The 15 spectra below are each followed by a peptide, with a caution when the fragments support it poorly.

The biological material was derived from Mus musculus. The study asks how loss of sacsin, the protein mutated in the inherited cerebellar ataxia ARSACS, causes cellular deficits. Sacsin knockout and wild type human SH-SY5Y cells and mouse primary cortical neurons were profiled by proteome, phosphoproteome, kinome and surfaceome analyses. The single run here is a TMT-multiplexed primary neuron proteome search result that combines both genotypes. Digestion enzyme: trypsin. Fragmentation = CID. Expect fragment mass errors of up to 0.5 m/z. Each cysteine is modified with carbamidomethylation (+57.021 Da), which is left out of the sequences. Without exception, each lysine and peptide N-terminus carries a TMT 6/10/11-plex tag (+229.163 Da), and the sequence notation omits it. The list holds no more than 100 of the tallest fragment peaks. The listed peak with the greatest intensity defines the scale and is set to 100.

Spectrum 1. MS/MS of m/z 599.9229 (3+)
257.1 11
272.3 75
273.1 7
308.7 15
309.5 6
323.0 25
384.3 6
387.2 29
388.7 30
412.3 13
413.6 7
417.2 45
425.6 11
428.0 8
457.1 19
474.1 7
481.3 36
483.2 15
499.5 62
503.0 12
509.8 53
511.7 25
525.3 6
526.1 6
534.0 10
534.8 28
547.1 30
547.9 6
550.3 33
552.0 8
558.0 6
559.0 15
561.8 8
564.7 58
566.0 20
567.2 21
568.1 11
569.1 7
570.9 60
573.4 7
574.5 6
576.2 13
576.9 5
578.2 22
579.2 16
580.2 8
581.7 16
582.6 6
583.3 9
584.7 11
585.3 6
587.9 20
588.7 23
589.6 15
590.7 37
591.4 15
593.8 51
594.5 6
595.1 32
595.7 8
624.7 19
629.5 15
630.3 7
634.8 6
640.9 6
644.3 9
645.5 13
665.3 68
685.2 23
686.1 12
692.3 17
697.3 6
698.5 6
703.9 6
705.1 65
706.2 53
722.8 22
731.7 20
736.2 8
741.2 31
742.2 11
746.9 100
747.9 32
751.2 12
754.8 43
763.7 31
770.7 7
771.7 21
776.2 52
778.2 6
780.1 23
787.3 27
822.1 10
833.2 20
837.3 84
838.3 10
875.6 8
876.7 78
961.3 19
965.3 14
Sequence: CDAEAGQGDDYDPR (prob. 99%)
Modified residues: only the fixed ones
Source protein: E3 ubiquitin-protein ligase MYCBP2 (Mycbp2, Q7TPH6)
Protein positions: 4629-4642
What each peak is: 272.3 = y2 | 387.2 = y3 | 481.3 = b7++ | 483.2 = y8++ | 509.8 = b8++ | 511.7 = y9++ | 547.1 = y10++ | 550.3 = y4 | 567.2 = b9++ | 576.2 = b3 | 624.7 = b10++ | 665.3 = y5 | 705.1 = y13++ or b4 | 754.8 = b12-H2O++ | 763.7 = b12++ | 776.2 = b5 | 833.2 = b6 | 837.3 = y7 | 838.3 = y7 isotope | 965.3 = y8

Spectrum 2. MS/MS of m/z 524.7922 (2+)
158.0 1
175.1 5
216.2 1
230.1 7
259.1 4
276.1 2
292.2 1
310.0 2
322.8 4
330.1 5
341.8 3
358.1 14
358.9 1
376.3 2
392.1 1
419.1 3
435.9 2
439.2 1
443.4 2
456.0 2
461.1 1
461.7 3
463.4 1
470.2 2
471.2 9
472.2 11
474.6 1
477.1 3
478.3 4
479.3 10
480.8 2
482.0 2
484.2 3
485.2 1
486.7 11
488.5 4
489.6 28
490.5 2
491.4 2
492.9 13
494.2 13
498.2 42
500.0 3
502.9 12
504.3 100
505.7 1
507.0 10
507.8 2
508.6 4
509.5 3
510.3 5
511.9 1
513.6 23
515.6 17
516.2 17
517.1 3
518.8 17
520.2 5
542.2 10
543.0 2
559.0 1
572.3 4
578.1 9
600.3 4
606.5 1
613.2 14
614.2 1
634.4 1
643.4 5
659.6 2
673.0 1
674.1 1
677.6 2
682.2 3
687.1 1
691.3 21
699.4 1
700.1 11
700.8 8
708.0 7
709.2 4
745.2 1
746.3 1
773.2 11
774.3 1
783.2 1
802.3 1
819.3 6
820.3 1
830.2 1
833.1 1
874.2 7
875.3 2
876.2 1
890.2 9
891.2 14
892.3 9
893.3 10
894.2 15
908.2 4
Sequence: QIAANM[Oxidation]R (prob. 90%)
Modified residues: oxidation on M6
Source protein: ATP-dependent RNA helicase DHX8 (Dhx8, A2A4P0)
Protein positions: 544-550
What each peak is: 175.1 = y1 | 330.1 = a1 | 358.1 = b1 | 358.9 = b1 isotope | 419.1 = y3-NH3 | 471.2 = b2 | 515.6 = precursor-H2O++ | 542.2 = b3 | 578.1 = y5 | 613.2 = b4 | 614.2 = b4 isotope | 691.3 = y6

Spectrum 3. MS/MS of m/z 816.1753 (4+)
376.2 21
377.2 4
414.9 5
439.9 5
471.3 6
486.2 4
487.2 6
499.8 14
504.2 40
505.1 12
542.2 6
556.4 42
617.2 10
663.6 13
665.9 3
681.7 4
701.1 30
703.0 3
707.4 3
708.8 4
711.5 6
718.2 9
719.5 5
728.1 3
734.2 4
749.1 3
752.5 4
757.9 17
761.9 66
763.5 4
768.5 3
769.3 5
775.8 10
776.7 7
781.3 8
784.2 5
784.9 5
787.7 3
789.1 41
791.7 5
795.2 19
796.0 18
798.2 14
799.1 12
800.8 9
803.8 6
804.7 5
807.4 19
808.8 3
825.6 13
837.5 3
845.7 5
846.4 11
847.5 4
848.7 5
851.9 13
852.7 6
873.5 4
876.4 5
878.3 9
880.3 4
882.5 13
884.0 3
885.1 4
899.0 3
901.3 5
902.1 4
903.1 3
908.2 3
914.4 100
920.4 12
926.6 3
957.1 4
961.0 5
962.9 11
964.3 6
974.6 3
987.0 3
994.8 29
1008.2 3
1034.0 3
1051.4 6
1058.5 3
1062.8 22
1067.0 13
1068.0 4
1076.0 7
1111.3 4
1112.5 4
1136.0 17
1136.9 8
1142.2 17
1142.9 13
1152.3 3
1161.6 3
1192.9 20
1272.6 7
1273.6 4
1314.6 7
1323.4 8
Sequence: EHAFNIGLPDNIVNCAEFLCTLQK (prob. 99%)
Modified residues: only the fixed ones
Source protein: Zinc finger protein 277 (Znf277, E9Q6D6)
Protein positions: 323-346
What each peak is: 376.2 = y1 | 377.2 = y1 isotope | 499.8 = b7++ | 504.2 = y2 | 505.1 = y2 isotope | 556.4 = b8++ | 617.2 = y3 | 718.2 = y4 | 775.8 = b12++ | 825.6 = b13++ | 878.3 = y5 | 882.5 = b14++ | 1062.8 = b17++ | 1067.0 = y16-H2O++ | 1136.0 = b18++ | 1192.9 = b19++ | 1323.4 = b21++

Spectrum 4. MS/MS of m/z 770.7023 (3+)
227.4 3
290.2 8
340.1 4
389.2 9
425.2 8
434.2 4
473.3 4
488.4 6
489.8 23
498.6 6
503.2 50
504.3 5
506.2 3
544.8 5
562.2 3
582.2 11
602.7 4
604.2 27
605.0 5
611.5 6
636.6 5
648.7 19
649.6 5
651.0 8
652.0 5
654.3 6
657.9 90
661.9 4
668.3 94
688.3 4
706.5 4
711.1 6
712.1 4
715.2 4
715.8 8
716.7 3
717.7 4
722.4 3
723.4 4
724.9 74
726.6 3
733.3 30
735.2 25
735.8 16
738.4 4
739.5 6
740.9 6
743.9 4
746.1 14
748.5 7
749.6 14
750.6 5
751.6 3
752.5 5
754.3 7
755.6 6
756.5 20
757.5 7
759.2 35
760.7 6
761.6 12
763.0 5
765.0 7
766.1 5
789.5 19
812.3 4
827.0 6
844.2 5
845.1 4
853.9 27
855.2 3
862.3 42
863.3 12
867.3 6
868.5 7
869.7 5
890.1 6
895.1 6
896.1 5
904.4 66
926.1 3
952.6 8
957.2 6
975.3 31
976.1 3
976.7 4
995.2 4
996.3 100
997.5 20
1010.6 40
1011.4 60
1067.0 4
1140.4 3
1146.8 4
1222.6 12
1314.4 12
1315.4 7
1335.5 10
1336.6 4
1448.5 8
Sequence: NSGYDTEPEIIEETNVDR (prob. 99%)
Modified residues: only the fixed ones
What each peak is: 290.2 = y2 | 389.2 = y3 | 503.2 = y4 | 504.3 = y4 isotope | 544.8 = y9++ | 604.2 = y5 | 605.0 = y5 isotope | 648.7 = y11-H2O++ | 651.0 = b4 | 652.0 = b4 isotope | 657.9 = y11++ | 668.3 = b10++ | 722.4 = y12++ | 724.9 = b11++ | 733.3 = y6 | 789.5 = b12++ | 844.2 = y7-H2O | 845.1 = y7-H2O isotope | 853.9 = b13++ | 862.3 = y7 | 863.3 = y7 isotope | 867.3 = b6 | 904.4 = b14++ | 975.3 = y8 | 976.1 = y8 isotope | 996.3 = b7 | 997.5 = b7 isotope | 1011.4 = b16++ | 1222.6 = b9 | 1314.4 = y11 | 1315.4 = y11 isotope | 1335.5 = b10 | 1336.6 = b10 isotope | 1448.5 = b11

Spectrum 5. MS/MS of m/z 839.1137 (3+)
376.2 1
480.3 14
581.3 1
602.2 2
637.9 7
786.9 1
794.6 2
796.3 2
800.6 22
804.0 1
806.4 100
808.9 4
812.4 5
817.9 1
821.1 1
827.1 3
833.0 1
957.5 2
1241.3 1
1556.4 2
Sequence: NLTS[Phospho]SSLNDISDKPEK (prob. 40%); else NLTSS[Phospho]SLNDISDKPEK (prob. 35%); else NLTSSS[Phospho]LNDISDKPEK (prob. 15%); else anything else (prob. 10%)
The fragments leave the site open.
Source protein: Electrogenic sodium bicarbonate cotransporter 1 (Slc4a4, O88343)
Protein positions: 252-267
What each peak is for the first candidate: 376.2 = y1 | 480.3 = y4++ | 602.2 = y3 | 637.9 = y7++ | 806.4 = precursor-H3PO4+++ | 808.9 = y10++ | 812.4 = b5

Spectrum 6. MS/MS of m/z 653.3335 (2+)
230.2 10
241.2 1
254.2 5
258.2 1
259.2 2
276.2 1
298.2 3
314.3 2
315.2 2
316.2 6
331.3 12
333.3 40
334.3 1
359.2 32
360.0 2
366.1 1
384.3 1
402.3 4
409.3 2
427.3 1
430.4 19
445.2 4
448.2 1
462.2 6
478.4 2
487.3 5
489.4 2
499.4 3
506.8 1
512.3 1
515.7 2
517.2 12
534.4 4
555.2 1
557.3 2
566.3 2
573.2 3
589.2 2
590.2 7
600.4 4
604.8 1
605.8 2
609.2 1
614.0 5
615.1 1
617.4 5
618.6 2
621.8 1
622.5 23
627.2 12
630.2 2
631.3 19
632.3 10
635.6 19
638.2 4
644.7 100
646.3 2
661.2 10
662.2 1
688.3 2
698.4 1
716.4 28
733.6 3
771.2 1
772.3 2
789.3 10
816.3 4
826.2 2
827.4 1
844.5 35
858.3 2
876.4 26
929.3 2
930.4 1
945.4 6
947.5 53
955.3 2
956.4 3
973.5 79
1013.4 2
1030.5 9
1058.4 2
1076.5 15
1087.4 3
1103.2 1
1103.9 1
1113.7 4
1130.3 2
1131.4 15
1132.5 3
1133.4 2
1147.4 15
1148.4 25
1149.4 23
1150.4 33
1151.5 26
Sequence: EASQAQEGTR (prob. 99%)
Modified residues: only the fixed ones
Source protein: Zinc finger RNA binding protein 2 (Zfr2, E9Q5M4)
Protein positions: 852-861
What each peak is: 316.2 = y3-NH3 | 331.3 = a1 or y6++ | 333.3 = y3 | 359.2 = b1 | 360.0 = b1 isotope | 402.3 = a2 | 430.4 = b2 | 445.2 = y4-NH3 | 462.2 = y4 | 499.4 = b3-H2O | 517.2 = b3 | 573.2 = y5-NH3 | 590.2 = y5 | 617.4 = a4 | 627.2 = b4-H2O | 644.7 = precursor-H2O++ | 661.2 = y6 | 662.2 = y6 isotope | 688.3 = a5 | 716.4 = b5 | 772.3 = y7-NH3 | 789.3 = y7 | 844.5 = b6 | 876.4 = y8 | 929.3 = y9-H2O | 945.4 = a7 | 947.5 = y9 | 956.4 = b7-NH3 | 973.5 = b7 | 1030.5 = b8 | 1113.7 = b9-H2O | 1131.4 = b9 | 1132.5 = b9 isotope

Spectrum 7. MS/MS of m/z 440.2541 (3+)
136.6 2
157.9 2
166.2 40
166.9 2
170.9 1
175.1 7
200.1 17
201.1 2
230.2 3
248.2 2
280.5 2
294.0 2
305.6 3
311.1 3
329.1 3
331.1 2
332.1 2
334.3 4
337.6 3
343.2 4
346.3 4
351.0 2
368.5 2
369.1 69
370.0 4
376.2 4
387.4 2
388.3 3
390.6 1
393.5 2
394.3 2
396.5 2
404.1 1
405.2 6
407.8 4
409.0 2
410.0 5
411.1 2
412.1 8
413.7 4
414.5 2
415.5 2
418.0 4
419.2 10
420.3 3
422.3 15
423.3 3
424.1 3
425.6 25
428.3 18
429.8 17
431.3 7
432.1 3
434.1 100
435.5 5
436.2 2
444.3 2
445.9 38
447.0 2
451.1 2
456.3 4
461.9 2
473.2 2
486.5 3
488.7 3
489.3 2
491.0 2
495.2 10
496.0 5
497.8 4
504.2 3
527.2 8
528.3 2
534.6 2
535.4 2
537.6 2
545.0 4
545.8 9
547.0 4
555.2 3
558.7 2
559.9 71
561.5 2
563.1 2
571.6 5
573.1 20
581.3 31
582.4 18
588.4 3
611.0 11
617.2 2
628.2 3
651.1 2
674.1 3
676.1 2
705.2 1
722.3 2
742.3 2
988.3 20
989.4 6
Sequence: LLATGGMDRR (prob. 95%)
Modified residues: only the fixed ones
Source protein: Autophagy-related protein 16-1 (Atg16l1, Q8C0J2)
Protein positions: 336-345
What each peak is: 166.2 = y2++ | 175.1 = y1 | 331.1 = y2 | 346.3 = y6++ | 428.3 = a2 or b7-H2O++ | 434.1 = precursor-H2O+++ | 445.9 = y3 | 447.0 = y3 isotope | 456.3 = b2 | 488.7 = y9++ | 495.2 = b8++ | 527.2 = b3 | 528.3 = b3 isotope | 573.1 = b9++ | 628.2 = b4 | 742.3 = b6 | 988.3 = b8 | 989.4 = b8 isotope

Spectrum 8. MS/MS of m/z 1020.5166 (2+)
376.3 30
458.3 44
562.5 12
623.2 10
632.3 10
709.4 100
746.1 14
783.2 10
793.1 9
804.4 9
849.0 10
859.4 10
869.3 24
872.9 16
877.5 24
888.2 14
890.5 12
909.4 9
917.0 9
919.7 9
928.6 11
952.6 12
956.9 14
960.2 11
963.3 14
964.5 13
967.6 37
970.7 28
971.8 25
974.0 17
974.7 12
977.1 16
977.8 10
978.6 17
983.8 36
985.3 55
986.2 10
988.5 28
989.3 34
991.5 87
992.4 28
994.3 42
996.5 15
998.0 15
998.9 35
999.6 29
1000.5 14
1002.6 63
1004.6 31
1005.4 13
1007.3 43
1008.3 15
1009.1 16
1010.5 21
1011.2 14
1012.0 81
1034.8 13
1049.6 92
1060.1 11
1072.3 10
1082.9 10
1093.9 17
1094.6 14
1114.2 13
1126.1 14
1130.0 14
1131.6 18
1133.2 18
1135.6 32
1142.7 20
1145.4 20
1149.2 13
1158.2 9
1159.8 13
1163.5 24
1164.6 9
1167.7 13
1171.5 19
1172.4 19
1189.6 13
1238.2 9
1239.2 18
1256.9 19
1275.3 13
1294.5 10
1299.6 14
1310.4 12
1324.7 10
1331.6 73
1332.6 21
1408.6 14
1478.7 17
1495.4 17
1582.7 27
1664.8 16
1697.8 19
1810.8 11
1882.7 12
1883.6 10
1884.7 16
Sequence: IDSSNMNPQDFWK (prob. 99%)
Modified residues: only the fixed ones
Source protein: Inactive phospholipase C-like protein 2 (Plcl2, Q8K394)
Protein positions: 683-695
What each peak is: 376.3 = y1 | 458.3 = b2 | 562.5 = y2 | 632.3 = b4 | 709.4 = y3 | 859.4 = b6-H2O | 877.5 = b6 | 952.6 = y5 | 991.5 = b7 | 992.4 = b7 isotope | 1012.0 = precursor-H2O++ | 1049.6 = y6 | 1163.5 = y7 | 1164.6 = y7 isotope | 1294.5 = y8 | 1331.6 = b10 | 1332.6 = b10 isotope | 1408.6 = y9 | 1478.7 = b11 | 1582.7 = y11 | 1664.8 = b12 | 1697.8 = y12

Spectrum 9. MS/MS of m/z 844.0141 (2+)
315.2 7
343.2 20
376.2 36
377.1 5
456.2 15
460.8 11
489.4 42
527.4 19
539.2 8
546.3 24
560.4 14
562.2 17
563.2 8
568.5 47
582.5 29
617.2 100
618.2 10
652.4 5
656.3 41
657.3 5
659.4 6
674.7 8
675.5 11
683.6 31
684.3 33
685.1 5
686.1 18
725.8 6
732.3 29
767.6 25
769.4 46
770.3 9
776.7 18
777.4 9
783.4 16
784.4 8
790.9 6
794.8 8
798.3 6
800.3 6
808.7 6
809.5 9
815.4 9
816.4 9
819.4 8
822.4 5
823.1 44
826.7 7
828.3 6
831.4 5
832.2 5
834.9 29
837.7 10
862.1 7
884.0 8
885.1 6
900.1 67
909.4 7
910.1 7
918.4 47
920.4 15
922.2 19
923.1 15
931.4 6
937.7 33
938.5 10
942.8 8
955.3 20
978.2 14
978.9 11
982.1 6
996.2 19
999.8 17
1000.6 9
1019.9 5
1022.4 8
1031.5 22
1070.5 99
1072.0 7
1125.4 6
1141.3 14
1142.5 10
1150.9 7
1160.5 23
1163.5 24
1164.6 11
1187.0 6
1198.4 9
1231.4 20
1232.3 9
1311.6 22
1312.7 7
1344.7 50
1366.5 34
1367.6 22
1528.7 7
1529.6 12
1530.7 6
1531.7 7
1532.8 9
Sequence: IIAELWDAGIK (prob. 99%)
Modified residues: only the fixed ones
Source protein: Histidine--tRNA ligase, mitochondrial (Hars2, Q99KK9)
Protein positions: 427-437
What each peak is: 315.2 = a1 | 343.2 = b1 | 376.2 = y1 | 377.1 = y1 isotope | 456.2 = b2 | 489.4 = y2 | 527.4 = b3 | 546.3 = y3 | 617.2 = y4 | 618.2 = y4 isotope | 656.3 = b4 | 657.3 = b4 isotope | 732.3 = y5 | 769.4 = b5 | 770.3 = b5 isotope | 834.9 = precursor-H2O++ | 918.4 = y6 | 955.3 = b6 | 1031.5 = y7 | 1070.5 = b7 | 1160.5 = y8 | 1198.4 = b9 | 1231.4 = y9 | 1232.3 = y9 isotope | 1311.6 = b10 | 1312.7 = b10 isotope | 1344.7 = y10

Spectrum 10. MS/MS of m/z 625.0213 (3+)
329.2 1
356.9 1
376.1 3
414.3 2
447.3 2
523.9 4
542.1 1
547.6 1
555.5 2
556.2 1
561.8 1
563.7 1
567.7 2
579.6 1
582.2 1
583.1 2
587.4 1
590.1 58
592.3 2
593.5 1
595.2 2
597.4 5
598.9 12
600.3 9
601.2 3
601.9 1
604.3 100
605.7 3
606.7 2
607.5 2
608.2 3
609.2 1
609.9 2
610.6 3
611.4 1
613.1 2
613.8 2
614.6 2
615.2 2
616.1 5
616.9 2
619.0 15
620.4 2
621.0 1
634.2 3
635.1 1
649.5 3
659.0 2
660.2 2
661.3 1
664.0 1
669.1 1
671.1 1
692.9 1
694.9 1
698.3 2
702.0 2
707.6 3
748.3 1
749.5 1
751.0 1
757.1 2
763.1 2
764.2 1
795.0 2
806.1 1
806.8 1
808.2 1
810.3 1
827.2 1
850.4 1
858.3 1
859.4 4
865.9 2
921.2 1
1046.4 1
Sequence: RLQLSPWESSVVSR (prob. 98%)
Modified residues: only the fixed ones
Source protein: Ensconsin (Map7, O88735)
Protein positions: 215-228
What each peak is: 414.3 = b5++ | 523.9 = y9++ | 619.0 = precursor-H2O+++ | 634.2 = y6 | 635.1 = y6 isotope | 707.6 = b10++

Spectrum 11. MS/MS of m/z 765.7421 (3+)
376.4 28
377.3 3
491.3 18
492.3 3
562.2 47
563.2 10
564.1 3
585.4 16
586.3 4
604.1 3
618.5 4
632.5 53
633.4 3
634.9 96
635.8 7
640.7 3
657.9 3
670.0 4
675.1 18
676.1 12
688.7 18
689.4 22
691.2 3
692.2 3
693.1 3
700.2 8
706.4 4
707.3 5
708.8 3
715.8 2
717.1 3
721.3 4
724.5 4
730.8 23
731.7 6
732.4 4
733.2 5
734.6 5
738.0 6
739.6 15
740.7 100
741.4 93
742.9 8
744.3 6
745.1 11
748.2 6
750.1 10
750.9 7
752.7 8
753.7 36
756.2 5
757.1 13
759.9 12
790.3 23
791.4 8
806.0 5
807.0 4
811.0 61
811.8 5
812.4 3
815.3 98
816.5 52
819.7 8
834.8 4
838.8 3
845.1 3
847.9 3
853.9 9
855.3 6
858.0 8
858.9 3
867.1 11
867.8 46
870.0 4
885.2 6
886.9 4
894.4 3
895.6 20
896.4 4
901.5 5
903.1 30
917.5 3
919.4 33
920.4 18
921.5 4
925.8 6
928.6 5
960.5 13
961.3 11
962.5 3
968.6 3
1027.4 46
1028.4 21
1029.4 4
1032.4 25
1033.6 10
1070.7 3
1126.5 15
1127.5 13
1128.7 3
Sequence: EVELDPDVHLEDIADK (prob. 99%)
Modified residues: only the fixed ones
Source protein: Katanin p60 ATPase-containing subunit A-like 1 (Katnal1, Q8K0T4)
Protein positions: 394-409
What each peak is: 491.3 = y2 | 492.3 = y2 isotope | 562.2 = y3 | 563.2 = y3 isotope | 585.4 = y8++ | 632.5 = b9++ | 634.9 = y9++ | 688.7 = b10++ | 700.2 = b4 | 740.7 = y11++ | 753.7 = b11++ | 759.9 = precursor-H2O+++ | 790.3 = y5 | 791.4 = y5 isotope | 811.0 = b12++ | 815.3 = b5 | 816.5 = b5 isotope | 867.8 = b13++ | 903.1 = b14++ | 919.4 = y6 | 920.4 = y6 isotope | 960.5 = b15++ | 1027.4 = b7 | 1028.4 = b7 isotope | 1032.4 = y7 | 1033.6 = y7 isotope | 1126.5 = b8 | 1127.5 = b8 isotope

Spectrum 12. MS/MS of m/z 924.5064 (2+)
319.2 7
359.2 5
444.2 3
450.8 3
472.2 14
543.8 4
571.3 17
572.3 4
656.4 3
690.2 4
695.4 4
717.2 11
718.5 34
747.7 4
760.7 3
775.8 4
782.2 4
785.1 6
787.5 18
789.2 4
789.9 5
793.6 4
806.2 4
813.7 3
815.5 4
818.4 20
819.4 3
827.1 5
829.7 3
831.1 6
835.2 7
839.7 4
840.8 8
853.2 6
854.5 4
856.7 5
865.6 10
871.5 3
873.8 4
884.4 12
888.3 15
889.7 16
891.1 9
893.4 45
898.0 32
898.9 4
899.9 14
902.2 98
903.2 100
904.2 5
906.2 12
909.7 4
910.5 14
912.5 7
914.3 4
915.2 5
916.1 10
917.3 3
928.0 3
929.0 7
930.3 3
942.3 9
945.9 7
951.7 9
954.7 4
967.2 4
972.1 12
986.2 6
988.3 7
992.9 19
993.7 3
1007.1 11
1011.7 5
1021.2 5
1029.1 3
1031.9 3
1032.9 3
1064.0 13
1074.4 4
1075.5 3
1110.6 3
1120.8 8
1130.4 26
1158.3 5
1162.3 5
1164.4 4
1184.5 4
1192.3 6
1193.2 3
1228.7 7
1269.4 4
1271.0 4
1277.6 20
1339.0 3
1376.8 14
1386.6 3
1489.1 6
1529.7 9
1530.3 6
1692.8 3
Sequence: ELVFPVQSATLDGSR (prob. 90%)
Modified residues: only the fixed ones
What each peak is: 319.2 = y3 | 359.2 = b1 | 444.2 = a2 | 472.2 = b2 | 571.3 = b3 | 572.3 = b3 isotope | 718.5 = b4 | 787.5 = a5 | 815.5 = b5 | 1130.4 = y11 | 1277.6 = y12 | 1376.8 = y13 | 1529.7 = b12

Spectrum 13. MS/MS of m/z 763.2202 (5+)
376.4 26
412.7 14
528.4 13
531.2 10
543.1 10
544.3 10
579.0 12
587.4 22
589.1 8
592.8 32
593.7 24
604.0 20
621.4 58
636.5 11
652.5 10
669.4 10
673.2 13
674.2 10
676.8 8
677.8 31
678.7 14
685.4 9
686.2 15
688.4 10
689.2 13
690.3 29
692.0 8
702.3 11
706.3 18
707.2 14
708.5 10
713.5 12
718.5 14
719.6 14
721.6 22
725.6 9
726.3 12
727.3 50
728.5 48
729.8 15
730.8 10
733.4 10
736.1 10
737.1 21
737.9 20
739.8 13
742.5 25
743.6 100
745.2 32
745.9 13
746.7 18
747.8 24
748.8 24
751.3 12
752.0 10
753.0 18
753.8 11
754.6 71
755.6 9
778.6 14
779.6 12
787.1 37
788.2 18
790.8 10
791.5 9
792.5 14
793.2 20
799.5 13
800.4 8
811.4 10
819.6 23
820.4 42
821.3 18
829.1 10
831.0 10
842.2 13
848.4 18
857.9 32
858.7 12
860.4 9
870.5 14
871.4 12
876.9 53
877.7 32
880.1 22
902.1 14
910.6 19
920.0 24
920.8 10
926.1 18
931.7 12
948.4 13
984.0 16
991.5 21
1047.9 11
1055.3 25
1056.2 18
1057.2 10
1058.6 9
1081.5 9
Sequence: LSVLTVQDVGLVMPGAIMCSVKPDGIPQLCR (prob. 90%)
Modified residues: only the fixed ones
Source protein: Disco interacting protein 2 homolog C (Dip2c, E9PWR4)
Protein positions: 697-727
What each peak is: 673.2 = y5 | 743.6 = b5 or y18+++ | 787.1 = y19+++ | 820.4 = y20+++ | 857.9 = y21+++ | 876.9 = y22+++

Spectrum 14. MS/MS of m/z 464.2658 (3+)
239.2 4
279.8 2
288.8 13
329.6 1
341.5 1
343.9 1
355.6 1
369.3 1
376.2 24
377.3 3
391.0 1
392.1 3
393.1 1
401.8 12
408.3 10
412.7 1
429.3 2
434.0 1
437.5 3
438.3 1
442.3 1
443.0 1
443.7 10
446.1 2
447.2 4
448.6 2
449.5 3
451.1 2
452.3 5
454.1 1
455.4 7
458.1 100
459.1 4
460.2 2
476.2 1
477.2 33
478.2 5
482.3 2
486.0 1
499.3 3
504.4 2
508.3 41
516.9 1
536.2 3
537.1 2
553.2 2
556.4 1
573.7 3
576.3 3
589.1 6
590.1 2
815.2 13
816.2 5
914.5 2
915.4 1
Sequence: EETPEVTK (prob. 99%)
Modified residues: only the fixed ones
Source protein: Microtubule-associated protein 1B (Map1b, P14873)
Protein positions: 563-570
What each peak is: 239.2 = y2++ | 288.8 = y3++ | 376.2 = y1 | 377.3 = y1 isotope | 401.8 = y5++ | 408.3 = b5++ | 443.7 = y6-NH3++ or y6-H2O++ | 452.3 = y6++ | 458.1 = b6++ | 477.2 = y2 | 478.2 = y2 isotope | 499.3 = b7-H2O++ | 508.3 = b7++ | 576.3 = y3 | 589.1 = b3 | 590.1 = b3 isotope | 815.2 = b5 | 816.2 = b5 isotope | 914.5 = b6 | 915.4 = b6 isotope

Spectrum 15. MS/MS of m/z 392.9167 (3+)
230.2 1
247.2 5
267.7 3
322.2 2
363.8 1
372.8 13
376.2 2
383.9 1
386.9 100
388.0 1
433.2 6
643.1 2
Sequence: SLAAATGK (prob. 90%)
Modified residues: only the fixed ones
Source protein: Somatostatin (Sst, P60041)
Protein positions: 38-45
What each peak is: 267.7 = y3++ | 372.8 = b6++ | 386.9 = precursor-H2O+++ | 433.2 = y2